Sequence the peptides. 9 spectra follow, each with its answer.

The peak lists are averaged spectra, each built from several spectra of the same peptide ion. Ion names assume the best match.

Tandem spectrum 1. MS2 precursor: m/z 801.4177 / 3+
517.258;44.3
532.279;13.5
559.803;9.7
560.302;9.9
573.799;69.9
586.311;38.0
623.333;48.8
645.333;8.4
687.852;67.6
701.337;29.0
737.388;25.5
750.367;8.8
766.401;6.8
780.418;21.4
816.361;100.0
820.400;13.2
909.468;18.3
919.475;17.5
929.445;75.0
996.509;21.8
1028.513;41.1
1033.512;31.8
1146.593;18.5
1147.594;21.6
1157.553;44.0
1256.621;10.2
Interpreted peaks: 586.311 = y5 | 701.337 = y6 | 816.361 = y7 | 929.445 = y8 | 1028.513 = y9 | 1157.553 = y10 | 1256.621 = y11 | 820.400 = b7 | 919.475 = b8 | 1033.512 = b9 | 517.258 = b9^2 | 1146.593 = b10 | 573.799 = b10^2 | 623.333 = b11^2 | 687.852 = b12^2 | 737.388 = b13^2 | 1147.594 = b10 iso1
Sequence: MLNHPNIVNLVEVIDDPNIDK [0.99]

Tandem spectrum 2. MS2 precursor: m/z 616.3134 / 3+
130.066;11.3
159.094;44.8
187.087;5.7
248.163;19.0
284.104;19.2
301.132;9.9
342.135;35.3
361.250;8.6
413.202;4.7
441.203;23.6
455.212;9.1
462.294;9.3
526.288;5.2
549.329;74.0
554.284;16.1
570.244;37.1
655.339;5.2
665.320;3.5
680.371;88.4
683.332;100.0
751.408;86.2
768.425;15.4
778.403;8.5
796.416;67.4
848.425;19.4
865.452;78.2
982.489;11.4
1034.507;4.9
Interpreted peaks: 248.163 = y2 | 361.250 = y3 | 462.294 = y4 | 549.329 = y5 | 680.371 = y6 | 751.408 = y7 | 865.452 = y8 | 455.212 = b4 | 554.284 = b5 | 683.332 = b6 | 796.416 = b7 | 982.489 = b8 | 848.425 = y8-NH3 | 1034.507 = y9-NH3 | 665.320 = b6-H2O | 778.403 = b7-H2O | 526.288 = a5 | 655.339 = a6 | 768.425 = a7 | 301.132 = internal WN | 342.135 = internal PED | 441.203 = internal PEDV | 570.244 = internal PEDVE | 159.094 = W immonium
Sequence: LPEDVEIWNAMSTLTK [0.99]

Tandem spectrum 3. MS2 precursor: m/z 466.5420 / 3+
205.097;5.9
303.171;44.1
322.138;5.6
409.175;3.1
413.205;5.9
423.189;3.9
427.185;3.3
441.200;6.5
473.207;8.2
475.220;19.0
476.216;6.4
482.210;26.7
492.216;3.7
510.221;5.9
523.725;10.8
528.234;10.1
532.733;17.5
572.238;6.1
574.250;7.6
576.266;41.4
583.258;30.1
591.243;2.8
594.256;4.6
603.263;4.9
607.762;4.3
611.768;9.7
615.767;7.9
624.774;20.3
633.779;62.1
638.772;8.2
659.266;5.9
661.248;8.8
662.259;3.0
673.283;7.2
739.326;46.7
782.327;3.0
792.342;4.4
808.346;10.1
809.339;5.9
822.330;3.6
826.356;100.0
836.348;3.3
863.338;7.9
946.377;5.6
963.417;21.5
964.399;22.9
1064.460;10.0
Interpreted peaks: 303.171 = y2 | 475.220 = y4 | 576.266 = y5 | 739.326 = y6 | 826.356 = y7 | 963.417 = y8 | 482.210 = y8^2 | 1064.460 = y9 | 532.733 = y9^2 | 583.258 = y10^2 | 633.779 = y11^2 | 572.238 = b5 | 659.266 = b6 | 822.330 = b7 | 808.346 = y7-H2O | 809.339 = y7-NH3 | 946.377 = y8-NH3 | 473.207 = y8-H2O^2 | 523.725 = y9-H2O^2 | 574.250 = y10-H2O^2 | 624.774 = y11-H2O^2 | 205.097 = a2 | 322.138 = internal YTG | 427.185 = internal TTHS | 441.200 = internal TTTH | 476.216 = y4 iso1
Sequence: MTTTHSYTGDQR [0.99]

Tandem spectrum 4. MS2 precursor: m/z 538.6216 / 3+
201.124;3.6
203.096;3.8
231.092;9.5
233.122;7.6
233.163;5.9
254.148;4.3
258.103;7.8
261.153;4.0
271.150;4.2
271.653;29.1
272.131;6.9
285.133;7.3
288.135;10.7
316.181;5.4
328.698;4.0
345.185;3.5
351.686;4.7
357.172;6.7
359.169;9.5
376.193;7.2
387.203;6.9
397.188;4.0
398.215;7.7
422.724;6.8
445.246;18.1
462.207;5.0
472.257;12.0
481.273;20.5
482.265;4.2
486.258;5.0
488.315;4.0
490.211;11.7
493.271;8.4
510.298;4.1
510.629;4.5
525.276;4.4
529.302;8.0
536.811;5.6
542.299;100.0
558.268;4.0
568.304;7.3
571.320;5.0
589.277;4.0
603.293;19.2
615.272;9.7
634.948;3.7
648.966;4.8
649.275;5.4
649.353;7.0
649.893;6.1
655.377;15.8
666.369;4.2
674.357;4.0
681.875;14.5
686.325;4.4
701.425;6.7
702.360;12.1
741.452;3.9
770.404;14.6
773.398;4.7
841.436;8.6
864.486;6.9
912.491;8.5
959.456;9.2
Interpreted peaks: 445.246 = y4 | 542.299 = y5 | 271.653 = y5^2 | 655.377 = y6 | 770.404 = y7 | 841.436 = y8 | 912.491 = y9 | 288.135 = b3 | 490.211 = b5 | 603.293 = b6 | 702.360 = b7 | 773.398 = b8 | 959.456 = b10 | 271.150 = y2-H2O | 272.131 = y2-NH3 | 525.276 = y5-NH3 | 674.357 = a7 | 254.148 = internal PGV | 258.103 = internal AAD | 357.172 = internal VAAD | 359.169 = internal GVMA
Sequence: MGVMALVAADLPGVNR [0.99]

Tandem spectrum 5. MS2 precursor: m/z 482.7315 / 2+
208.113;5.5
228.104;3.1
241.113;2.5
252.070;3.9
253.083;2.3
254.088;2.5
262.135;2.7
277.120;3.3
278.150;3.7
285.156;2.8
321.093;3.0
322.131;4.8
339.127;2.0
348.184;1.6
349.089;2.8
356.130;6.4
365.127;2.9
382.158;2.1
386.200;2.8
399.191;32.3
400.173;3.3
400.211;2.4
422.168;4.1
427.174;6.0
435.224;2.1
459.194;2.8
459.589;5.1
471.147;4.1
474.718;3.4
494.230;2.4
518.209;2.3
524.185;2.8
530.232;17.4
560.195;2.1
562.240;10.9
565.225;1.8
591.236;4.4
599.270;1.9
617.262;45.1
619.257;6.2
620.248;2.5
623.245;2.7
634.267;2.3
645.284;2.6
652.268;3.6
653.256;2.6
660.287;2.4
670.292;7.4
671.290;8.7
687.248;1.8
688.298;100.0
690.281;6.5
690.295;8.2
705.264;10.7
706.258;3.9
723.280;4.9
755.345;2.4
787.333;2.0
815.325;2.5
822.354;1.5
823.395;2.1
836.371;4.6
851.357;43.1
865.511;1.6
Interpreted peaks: 262.135 = y2 | 399.191 = y3 | 530.232 = y4 | 617.262 = y5 | 688.298 = y6 | 851.357 = y7 | 348.184 = b3 | 435.224 = b4 | 670.292 = y6-H2O | 322.131 = internal YAS | 356.130 = internal SMH | 427.174 = internal ASMH
Sequence: LYASMHDK [0.99]

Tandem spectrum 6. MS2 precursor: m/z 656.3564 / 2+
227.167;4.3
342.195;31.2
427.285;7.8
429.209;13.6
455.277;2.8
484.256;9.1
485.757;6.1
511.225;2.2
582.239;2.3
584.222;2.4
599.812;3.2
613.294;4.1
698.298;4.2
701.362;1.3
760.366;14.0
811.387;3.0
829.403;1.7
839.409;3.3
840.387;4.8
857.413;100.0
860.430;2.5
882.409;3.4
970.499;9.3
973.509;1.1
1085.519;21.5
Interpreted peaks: 484.256 = y4 | 613.294 = y5 | 760.366 = y6 | 857.413 = y7 | 429.209 = y7^2 | 970.499 = y8 | 485.757 = y8^2 | 1085.519 = y9 | 599.812 = y10^2 | 227.167 = b2 | 342.195 = b3 | 455.277 = b4 | 839.409 = y7-H2O | 840.387 = y7-NH3 | 427.285 = a4 | 511.225 = internal PFEH
Sequence: LIDIPFEHATR [0.99]

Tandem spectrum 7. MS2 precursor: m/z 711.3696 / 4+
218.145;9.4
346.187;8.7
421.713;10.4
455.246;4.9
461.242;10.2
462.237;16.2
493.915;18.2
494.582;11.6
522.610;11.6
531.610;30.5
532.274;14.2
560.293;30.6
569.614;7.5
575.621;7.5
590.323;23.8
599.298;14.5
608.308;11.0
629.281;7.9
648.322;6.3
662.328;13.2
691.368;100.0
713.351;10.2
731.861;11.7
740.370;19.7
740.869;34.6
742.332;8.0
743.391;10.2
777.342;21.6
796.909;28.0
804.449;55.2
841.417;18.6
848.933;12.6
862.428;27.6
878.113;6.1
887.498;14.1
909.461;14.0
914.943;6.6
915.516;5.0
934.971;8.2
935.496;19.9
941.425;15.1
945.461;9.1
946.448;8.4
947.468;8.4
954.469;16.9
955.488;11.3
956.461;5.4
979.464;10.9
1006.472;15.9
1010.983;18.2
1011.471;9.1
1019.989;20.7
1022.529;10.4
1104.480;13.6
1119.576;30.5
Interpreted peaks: 218.145 = y2 | 590.323 = y5 | 691.368 = y6 | 346.187 = y6^2 | 804.449 = y7 | 935.496 = y8 | 1022.529 = y9 | 1119.576 = y10 | 560.293 = y10^2 | 462.237 = b4 | 599.298 = b5 | 841.417 = b7 | 740.370 = b12^2 | 493.915 = b12^3 | 796.909 = b13^2 | 531.610 = b13^3 | 862.428 = b14^2 | 954.469 = b16^2 | 1019.989 = b17^2 | 731.861 = b12-NH3^2 | 945.461 = b16-H2O^2 | 1010.983 = b17-H2O^2 | 1011.471 = b17-NH3^2 | 740.869 = b12^2 iso1
Sequence: NPHIHIEPYLHQLMPSMITC(cam)IVAK [0.99]

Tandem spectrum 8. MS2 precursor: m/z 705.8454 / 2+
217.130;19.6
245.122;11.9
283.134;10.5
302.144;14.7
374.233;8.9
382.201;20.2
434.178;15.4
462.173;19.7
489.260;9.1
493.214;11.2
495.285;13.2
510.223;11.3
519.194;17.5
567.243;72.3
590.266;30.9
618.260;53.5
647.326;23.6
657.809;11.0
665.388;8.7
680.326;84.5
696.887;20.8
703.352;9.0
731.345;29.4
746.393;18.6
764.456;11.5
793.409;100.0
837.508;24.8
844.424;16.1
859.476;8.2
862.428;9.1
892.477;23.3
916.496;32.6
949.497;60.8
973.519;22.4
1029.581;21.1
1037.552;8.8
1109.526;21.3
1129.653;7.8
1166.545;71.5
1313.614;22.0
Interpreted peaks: 510.223 = y4 | 567.243 = y5 | 680.326 = y6 | 793.409 = y7 | 892.477 = y8 | 949.497 = y9 | 1109.526 = y10 | 1166.545 = y11 | 1313.614 = y12 | 245.122 = b2 | 302.144 = b3 | 462.173 = b4 | 519.194 = b5 | 618.260 = b6 | 731.345 = b7 | 844.424 = b8 | 217.130 = a2 | 434.178 = a4 | 590.266 = a6 | 703.352 = a7
Sequence: PFGC(cam)GVILGGYDR [0.99]

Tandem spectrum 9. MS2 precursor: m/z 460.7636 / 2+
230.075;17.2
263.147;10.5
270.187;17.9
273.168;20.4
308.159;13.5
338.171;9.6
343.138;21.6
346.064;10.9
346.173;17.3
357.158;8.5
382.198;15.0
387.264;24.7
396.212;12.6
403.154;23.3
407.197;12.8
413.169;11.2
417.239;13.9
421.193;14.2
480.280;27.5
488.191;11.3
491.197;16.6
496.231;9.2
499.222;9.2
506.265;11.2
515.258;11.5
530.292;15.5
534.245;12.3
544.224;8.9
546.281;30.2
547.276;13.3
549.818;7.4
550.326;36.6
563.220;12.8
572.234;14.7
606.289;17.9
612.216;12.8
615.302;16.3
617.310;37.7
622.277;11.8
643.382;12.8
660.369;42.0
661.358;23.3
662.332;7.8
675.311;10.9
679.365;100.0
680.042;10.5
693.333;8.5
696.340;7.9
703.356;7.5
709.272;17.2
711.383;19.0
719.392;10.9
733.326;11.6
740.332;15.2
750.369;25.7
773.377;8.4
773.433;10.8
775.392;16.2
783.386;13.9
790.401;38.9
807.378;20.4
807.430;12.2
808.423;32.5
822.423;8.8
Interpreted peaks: 387.264 = y3 | 550.326 = y4 | 679.365 = y5 | 807.430 = y6 | 534.245 = b4 | 661.358 = y5-H2O | 662.332 = y5-NH3 | 790.401 = y6-NH3
Sequence: LQEYIVR [0.99]

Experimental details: Sampled organism(s): Zea mays. Fragmentation used: CID.